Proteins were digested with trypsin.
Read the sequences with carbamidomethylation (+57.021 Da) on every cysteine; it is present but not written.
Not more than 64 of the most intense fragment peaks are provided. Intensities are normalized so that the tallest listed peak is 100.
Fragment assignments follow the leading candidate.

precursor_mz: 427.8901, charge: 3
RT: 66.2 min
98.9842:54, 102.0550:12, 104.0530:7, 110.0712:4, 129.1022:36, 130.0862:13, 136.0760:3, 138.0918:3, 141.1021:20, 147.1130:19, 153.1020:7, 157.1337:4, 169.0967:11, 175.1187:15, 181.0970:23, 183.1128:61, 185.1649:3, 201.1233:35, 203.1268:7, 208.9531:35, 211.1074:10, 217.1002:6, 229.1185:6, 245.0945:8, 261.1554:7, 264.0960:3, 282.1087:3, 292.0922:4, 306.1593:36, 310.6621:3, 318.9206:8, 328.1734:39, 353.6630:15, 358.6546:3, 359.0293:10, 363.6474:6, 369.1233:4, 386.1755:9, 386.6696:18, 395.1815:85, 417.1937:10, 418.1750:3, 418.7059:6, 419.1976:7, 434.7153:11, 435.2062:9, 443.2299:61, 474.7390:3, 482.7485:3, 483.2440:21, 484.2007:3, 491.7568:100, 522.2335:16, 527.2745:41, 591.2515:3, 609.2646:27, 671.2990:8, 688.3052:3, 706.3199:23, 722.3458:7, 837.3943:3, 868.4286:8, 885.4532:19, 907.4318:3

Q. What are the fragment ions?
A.
y1 +K	147.1130
y2 +N	261.1554
y7	885.4532
y7++	443.2299
y8++ +P	491.7568
y8+++	328.1734
y9++ +A	527.2745
b2 +EV	229.1185
y1-H2O	129.1022
y1-NH3	130.0862
y7-NH3	868.4286
y7-NH3++	434.7153
y8-H2O++	482.7485
y8-NH3++	483.2440
b2-H2O	211.1074
a1	102.0550
a2	201.1233

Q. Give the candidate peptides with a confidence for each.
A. EVAPPRQENNK - very strong